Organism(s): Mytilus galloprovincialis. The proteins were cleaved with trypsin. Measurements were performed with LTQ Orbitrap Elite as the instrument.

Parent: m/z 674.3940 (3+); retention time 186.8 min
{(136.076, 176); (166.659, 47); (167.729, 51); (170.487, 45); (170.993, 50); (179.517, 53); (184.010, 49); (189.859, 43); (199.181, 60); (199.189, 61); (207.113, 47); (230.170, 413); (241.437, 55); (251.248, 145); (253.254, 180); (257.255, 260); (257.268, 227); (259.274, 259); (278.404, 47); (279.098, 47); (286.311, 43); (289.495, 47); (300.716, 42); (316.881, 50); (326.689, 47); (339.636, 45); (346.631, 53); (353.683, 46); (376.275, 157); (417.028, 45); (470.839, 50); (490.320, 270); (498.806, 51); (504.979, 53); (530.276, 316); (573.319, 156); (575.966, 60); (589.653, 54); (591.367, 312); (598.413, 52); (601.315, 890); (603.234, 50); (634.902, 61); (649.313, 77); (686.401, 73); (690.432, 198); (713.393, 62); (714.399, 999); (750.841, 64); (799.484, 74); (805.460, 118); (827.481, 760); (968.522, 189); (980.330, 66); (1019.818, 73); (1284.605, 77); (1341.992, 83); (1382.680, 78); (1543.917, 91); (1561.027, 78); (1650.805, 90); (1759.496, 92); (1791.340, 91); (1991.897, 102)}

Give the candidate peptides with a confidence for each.
(+229.16)-DANALLLLYDVTNK(+229.16) (confidence 99%)

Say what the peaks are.
376.28 -> y1+ +K(+229.16), 490.32 -> y2+ +N, 591.37 -> y3+ +T, 690.43 -> y4+ +V, 805.46 -> y5+ +D, 968.52 -> y6+ +Y, 530.28 -> b3+ +(+229.16)-DAN, 601.32 -> b4+ +A, 714.40 -> b5+ +L, 827.48 -> b6+ +L, 573.32 -> a4+, 686.40 -> a5+, 799.48 -> a6+, 279.10 -> int. YD, 136.08 -> immonium Y, 230.17 -> intact tag